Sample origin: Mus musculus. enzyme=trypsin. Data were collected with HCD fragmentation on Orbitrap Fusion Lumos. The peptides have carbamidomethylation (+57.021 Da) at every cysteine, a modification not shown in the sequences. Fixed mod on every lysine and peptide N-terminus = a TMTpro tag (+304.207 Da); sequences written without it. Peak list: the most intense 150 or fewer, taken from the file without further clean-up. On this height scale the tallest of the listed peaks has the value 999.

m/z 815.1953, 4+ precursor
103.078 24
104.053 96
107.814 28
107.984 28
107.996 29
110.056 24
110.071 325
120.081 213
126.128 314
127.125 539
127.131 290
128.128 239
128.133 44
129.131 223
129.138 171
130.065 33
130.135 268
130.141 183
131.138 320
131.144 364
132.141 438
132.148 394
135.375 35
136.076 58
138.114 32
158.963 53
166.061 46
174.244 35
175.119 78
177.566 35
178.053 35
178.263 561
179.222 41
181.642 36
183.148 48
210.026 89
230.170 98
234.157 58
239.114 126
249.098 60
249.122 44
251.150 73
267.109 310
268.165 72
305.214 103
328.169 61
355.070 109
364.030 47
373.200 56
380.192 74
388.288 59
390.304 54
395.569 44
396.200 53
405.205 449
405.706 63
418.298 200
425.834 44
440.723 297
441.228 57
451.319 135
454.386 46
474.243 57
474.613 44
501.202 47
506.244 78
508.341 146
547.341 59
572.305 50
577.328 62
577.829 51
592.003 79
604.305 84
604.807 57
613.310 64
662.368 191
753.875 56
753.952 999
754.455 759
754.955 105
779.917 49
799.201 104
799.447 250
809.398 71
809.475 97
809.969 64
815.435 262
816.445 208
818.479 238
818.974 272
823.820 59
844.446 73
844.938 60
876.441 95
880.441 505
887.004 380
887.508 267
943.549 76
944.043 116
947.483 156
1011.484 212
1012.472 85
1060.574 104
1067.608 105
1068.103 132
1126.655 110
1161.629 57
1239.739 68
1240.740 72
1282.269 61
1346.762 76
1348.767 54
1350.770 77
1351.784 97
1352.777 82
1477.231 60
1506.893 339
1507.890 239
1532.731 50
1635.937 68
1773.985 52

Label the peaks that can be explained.
y(1) +R 175.119; y(6) 1126.655; y(7) +L 1239.739; y(10) +PAV 1506.893; y(10) 2+ 753.952; y(11) +E 1635.937; y(11) 2+ 818.479; y(12) 2+ +H 887.004; y(13) 2+ +L 943.549; y(15) 2+ +TF 1067.608; y(21) 3+ 947.483; b(1) +I 418.298; b(2) +E 547.341; b(3) +D 662.368; b(4) +M(ox) 809.398; b(5) +A 880.441; b(6) +M 1011.484; b(12) 2+ 876.441; y(11)-H2O 2+ 809.475; b(5)-CH4SO 816.445; b(7)-CH4SO 1060.574; a(1) 390.304; p-CH4SO 4+ 799.201; HE-CO internal 239.114; HE-H2O internal 249.098; TF internal 249.122; LH internal 251.150; HE internal 267.109; PAV internal 268.165; LHE internal 380.192; immonium M 104.053; immonium H 110.071; immonium F 120.081; immonium Y 136.076; cleaved tag 305.214; tag reporter 126.128; tag reporter 127.125; tag reporter 127.131; tag reporter 128.128; tag reporter 128.133; tag reporter 129.131; tag reporter 129.138; tag reporter 130.135; tag reporter 130.141; tag reporter 131.138; tag reporter 131.144; tag reporter 132.141; tag reporter 132.148; y(10) 2+ 13C 754.455; y(10) 2+ 13C2 754.955; p-CH4SO 4+ 13C 799.447; y(11) 2+ 13C 818.974; y(12) 2+ 13C 887.508; y(13) 2+ 13C 944.043; y(15) 2+ 13C 1068.103; y(7) 13C 1240.740; y(10) 13C 1507.890

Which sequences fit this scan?
IEDM(ox)AMLTFLHEPAVLYNLKER
Estimated confidence: almost certain, 99%